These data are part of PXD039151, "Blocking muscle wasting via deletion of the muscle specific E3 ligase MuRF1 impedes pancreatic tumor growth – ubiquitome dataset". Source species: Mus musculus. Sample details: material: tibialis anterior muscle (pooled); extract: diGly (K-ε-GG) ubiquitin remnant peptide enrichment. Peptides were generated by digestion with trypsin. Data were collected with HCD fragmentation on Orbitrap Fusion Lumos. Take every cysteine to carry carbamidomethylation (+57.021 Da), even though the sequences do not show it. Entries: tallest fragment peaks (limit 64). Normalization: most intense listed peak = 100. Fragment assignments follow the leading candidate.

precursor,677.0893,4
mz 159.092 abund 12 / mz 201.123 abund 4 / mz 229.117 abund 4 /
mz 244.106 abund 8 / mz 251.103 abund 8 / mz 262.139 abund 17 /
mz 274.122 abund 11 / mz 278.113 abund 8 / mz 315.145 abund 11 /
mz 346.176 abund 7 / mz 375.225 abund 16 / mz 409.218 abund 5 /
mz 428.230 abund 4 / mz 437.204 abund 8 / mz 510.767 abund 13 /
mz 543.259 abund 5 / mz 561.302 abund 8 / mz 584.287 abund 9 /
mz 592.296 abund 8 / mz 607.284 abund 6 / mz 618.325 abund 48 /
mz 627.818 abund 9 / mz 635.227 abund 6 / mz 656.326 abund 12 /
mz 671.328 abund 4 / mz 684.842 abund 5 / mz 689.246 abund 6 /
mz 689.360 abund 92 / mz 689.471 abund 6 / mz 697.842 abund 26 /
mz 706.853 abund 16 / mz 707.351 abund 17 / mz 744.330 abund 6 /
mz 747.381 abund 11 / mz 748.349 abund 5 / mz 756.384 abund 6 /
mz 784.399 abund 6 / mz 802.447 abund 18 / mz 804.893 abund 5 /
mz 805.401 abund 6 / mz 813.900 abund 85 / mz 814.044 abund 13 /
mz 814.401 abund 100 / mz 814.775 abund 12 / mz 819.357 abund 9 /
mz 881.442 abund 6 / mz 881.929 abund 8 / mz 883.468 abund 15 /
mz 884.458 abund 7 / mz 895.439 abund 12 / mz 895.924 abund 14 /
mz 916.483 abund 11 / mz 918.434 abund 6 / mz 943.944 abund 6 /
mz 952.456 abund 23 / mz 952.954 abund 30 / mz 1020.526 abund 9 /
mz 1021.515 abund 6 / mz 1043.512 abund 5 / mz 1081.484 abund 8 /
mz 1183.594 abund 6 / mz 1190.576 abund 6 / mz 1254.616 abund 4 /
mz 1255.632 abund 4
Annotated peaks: 159.09 Imm-W, 201.12 a2, 229.12 b2, 244.11 internal GW, 262.14 y2, 278.11 internal YN, 315.15 internal AGW, 375.23 y3, 428.23 internal IAGW, 510.77 b9²⁺, 561.30 y4, 584.29 b5, 592.30 b10²⁺, 618.33 y5, 627.82 b11²⁺, 656.33 b12²⁺, 671.33 b6, 689.36 y6, 697.84 y12²⁺, 706.85 b13²⁺, 707.35 b13²⁺ iso1, 747.38 b14-H2O²⁺, 756.38 b14²⁺, 784.40 b7, 802.45 y7, 804.89 b15-H2O²⁺, 805.40 b15-H2O²⁺ iso1, 813.90 b15²⁺, 814.40 b15²⁺ iso1, 883.47 b8, 895.44 b16²⁺, 916.48 y8, 943.94 b17-NH3²⁺, 952.46 b17²⁺, 952.95 y17-NH3²⁺, 1020.53 b9, 1183.59 b10, 1254.62 b11
Candidates:
#1 VEAHFSLVHYAGTVDYNIAGWLDK (prob. 99%)
Mods: none | Bonds covered: 19 of 23 | Species: Mus musculus | Observed mass: 2704.328 Da | Residues whose order the peaks leave open: V1-E2, A3-F5, D23-K24